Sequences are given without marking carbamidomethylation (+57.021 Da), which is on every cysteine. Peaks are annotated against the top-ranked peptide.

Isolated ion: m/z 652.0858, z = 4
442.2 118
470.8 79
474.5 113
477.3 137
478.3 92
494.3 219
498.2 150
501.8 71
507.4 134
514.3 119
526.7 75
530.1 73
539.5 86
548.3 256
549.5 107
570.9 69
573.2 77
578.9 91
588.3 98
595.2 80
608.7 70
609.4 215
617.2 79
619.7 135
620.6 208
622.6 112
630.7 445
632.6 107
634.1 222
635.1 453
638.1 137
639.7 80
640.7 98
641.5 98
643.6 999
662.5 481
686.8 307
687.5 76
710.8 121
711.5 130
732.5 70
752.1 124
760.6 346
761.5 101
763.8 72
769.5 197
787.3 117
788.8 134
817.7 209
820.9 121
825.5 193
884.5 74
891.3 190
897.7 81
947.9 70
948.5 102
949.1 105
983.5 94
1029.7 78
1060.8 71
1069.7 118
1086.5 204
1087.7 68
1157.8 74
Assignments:
* 477.3 = y4
* 548.3 = y5
* 711.5 = y6
* 825.5 = y7
* 1086.5 = y10
* 662.5 = b13^2+
* 760.6 = b15^2+
* 817.7 = b17^2+
* 891.3 = b18^2+
* 686.8 = b20^3+
* 609.4 = b6-H2O
* 710.8 = b14^2+ or b21^3+
* 769.5 = a8 or y22^3+
* 1087.7 = y10 isotope
ID: NGEVRAIGAGRNQPVGGFNYATQTK 99%
Mods: none; Elemental formula: C111H177N37O36; Precursor error: -0.6 ppm; Intensity explained: 31%; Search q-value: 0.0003; From protein: Penicillin-binding protein 1A/1B (ponA, P39793); Protein positions: 361-385; Species: Bacillus subtilis; Measured neutral mass: 2604.314 Da

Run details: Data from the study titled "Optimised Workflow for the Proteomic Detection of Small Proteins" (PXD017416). Taxon: Bacillus subtilis subsp. subtilis str. 168. Sample conditions: strain: 168 trp+; material: cells; extract: Lys-C digest; method: LTQ Orbitrap Elite, CID. MS/MS fragmentation: CID. Fragment m/z values are accurate only to about 0.5.